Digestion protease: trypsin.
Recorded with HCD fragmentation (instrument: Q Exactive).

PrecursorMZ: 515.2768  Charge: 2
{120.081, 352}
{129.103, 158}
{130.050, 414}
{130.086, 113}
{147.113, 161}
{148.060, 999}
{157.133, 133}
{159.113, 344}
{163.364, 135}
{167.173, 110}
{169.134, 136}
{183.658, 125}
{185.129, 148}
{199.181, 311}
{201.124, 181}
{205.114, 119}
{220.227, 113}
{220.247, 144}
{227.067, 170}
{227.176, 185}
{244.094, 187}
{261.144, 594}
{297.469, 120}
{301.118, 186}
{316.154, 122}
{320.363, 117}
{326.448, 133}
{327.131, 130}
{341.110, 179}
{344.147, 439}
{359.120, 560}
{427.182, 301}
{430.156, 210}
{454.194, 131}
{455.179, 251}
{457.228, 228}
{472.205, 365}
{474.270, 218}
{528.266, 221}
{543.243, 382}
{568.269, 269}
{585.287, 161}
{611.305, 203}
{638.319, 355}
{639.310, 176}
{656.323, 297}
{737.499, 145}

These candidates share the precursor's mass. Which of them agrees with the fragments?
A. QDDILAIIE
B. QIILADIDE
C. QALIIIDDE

Result: A, QDDILAIIE.

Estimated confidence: 99%
Peak annotations:
ion	m/z
y1	148.060
y2	261.144
b2	244.094
b3	359.120
b4	472.205
b5	585.287
b6	656.323
y1-H2O	130.050
b2-NH3	227.067
b3-H2O	341.110
b4-H2O	454.194
b4-NH3	455.179
b5-NH3	568.269
b6-H2O	638.319
internal-LA-CO	157.133
internal-LA	185.129
internal-IL-CO	199.181
internal-IL	227.176
internal-DDI	344.147
internal-DDIL	457.228